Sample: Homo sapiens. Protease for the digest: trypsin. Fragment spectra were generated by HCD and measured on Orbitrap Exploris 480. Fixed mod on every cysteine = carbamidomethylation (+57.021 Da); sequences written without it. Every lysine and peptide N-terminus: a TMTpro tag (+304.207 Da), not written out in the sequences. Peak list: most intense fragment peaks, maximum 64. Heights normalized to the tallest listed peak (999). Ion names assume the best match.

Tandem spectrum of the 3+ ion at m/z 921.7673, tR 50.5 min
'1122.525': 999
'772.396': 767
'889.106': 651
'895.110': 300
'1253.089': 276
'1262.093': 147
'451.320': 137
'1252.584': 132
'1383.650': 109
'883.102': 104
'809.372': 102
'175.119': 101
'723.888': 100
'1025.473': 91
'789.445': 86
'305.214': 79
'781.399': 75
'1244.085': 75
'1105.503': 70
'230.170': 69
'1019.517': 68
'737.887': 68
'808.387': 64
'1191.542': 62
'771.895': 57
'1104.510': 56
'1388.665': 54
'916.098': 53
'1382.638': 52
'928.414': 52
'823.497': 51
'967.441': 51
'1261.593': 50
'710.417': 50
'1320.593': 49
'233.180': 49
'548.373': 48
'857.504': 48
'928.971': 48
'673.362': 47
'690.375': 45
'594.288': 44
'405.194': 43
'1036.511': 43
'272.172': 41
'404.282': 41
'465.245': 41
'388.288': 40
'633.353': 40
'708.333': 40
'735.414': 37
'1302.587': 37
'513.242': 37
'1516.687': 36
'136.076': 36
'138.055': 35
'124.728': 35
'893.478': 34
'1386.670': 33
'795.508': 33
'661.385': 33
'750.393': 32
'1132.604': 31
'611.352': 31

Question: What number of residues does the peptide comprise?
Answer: 21 residues.

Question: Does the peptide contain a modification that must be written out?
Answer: Yes. Modification entry: phosphorylation on S11.

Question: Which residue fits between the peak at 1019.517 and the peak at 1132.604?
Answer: The gap amounts to 113.087; the matching residue is leucine or isoleucine (L/I) at residue mass 113.084.

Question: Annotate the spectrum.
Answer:
175.119 → y1
928.414 → y8
1025.473 → y9
513.242 → y9++
1122.525 → y10
465.245 → b1
594.288 → b2
708.333 → b3
809.372 → b4
1019.517 → b6
1132.604 → b7
673.362 → b9++
737.887 → b10++
1104.510 → y10-H2O
1105.503 → y10-NH3
1191.542 → y11-H3PO4
1320.593 → y12-H3PO4
928.971 → y17-H3PO4++
1036.511 → y19-H3PO4++
772.396 → b11-H3PO4++
889.106 → prec-H3PO4+++
916.098 → prec-NH3+++
136.076 → Imm-Y
305.214 → whole tag

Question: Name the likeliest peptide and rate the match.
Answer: CENTPLIGRES[+79.9663]PPPSYTSSMR
Match probability: 0.99

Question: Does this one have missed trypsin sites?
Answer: The count is 1, after R9.

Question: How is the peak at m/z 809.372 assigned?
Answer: m/z 809.372: b4, the first 4 residues (CENT), charge 1+.

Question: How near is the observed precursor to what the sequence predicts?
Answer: By calculation the m/z is 921.7649, which means an error of +2.6 ppm.